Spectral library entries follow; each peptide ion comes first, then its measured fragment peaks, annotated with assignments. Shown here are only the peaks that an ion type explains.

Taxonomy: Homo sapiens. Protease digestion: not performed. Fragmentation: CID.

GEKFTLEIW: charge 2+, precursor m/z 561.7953
BEGIN PEAKS
936.517   4 "y7";
918.490   100 "b8";
808.419   8 "y6";
805.407   31 "b7";
676.364   13 "b6";
459.748   3 "b8++";
447.224   4 "y3";
356.215   3 "int LEI";
318.180   20 "y2";
205.096   26 "y1"
END PEAKS
Chance of being right: 99%